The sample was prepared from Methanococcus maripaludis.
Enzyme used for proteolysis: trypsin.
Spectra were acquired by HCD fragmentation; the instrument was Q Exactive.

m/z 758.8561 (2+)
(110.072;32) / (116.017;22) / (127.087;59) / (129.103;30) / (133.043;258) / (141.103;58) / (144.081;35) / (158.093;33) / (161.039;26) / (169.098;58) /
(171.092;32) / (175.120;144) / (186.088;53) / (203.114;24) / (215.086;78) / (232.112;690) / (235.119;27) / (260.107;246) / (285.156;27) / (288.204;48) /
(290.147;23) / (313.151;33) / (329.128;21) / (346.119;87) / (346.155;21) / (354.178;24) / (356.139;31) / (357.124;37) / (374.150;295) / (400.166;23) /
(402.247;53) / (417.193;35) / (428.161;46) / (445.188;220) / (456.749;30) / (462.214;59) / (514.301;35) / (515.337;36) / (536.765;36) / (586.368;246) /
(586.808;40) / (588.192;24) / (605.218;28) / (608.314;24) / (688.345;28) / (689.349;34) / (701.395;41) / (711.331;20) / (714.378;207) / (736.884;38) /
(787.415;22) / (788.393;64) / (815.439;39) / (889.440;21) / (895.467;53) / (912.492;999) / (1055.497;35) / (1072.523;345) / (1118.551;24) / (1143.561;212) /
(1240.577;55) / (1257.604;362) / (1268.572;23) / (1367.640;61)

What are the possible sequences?
C[Carbamidomethyl]VNAC[Carbamidomethyl]PNDALNLR
Est. probability: 0.99

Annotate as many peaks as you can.
| m/z | ion |
|---|---|
| 175.120 | y1 +R |
| 288.204 | y2 +L |
| 402.247 | y3 +N |
| 586.368 | y5 +AL |
| 701.395 | y6 +D |
| 815.439 | y7 +N |
| 912.492 | y8 +P |
| 456.749 | y8++ |
| 1072.523 | y9 +C[Carbamidomethyl] |
| 536.765 | y9++ |
| 1143.561 | y10 +A |
| 1257.604 | y11 +N |
| 260.107 | b2 +C[Carbamidomethyl]V |
| 374.150 | b3 +N |
| 445.188 | b4 +A |
| 605.218 | b5 +C[Carbamidomethyl] |
| 158.093 | y1-NH3 |
| 895.467 | y8-NH3 |
| 1055.497 | y9-NH3 |
| 1240.577 | y11-NH3 |
| 356.139 | b3-H2O |
| 357.124 | b3-NH3 |
| 428.161 | b4-NH3 |
| 588.192 | b5-NH3 |
| 133.043 | a1 |
| 232.112 | a2 |
| 346.155 | a3 |
| 417.193 | a4 |
| 186.088 | int. NA |
| 285.156 | int. VNA |
| 329.128 | int. AC[Carbamidomethyl]P |
| 346.119 | int. NAC[Carbamidomethyl] |

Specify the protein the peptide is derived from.
Ferredoxin (vhcB, A0A2L1C891), residues 38 to 50 (other genes whose proteins hold it: 7).